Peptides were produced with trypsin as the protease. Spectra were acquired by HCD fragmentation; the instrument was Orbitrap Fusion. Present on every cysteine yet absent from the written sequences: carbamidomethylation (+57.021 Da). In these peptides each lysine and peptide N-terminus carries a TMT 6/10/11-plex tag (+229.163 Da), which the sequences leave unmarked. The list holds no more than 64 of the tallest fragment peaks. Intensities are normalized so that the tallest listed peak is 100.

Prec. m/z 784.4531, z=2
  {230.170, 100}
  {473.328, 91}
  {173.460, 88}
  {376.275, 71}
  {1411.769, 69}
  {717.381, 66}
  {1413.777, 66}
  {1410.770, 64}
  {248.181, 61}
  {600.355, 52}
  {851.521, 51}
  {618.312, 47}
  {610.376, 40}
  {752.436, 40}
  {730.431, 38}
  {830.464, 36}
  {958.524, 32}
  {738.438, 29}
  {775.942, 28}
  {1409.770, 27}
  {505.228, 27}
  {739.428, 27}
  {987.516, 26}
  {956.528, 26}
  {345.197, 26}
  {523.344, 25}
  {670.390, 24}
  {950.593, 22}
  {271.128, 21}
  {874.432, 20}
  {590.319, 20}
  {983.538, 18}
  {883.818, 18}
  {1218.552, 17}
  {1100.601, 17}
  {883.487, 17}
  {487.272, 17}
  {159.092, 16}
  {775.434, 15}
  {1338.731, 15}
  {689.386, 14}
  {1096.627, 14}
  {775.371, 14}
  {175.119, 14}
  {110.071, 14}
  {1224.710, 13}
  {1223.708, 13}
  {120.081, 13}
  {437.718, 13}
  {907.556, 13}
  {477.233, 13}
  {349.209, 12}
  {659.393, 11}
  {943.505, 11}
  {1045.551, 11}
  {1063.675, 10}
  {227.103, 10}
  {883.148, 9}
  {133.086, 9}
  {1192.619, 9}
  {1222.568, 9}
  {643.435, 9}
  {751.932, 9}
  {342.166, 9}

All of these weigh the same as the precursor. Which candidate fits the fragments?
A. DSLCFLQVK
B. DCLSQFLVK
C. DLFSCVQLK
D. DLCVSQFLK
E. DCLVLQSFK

Answer: E
Matched b and y ions: 4 for A, 8 for B, 4 for C, 8 for D and 16 for E.

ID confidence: confident
Fragment assignments:
* 120.08 = immonium F
* 230.17 = cleaved tag
* 345.20 = b1
* 376.28 = y1
* 477.23 = a2
* 505.23 = b2
* 523.34 = y2
* 590.32 = a3
* 610.38 = y3
* 618.31 = b3
* 689.39 = a4
* 717.38 = b4
* 738.44 = y4
* 775.94 = prec-NH3++
* 830.46 = b5
* 851.52 = y5
* 950.59 = y6
* 958.52 = b6
* 1045.55 = b7
* 1063.68 = y7
* 1192.62 = b8
* 1223.71 = y8
* 1224.71 = y8 isotope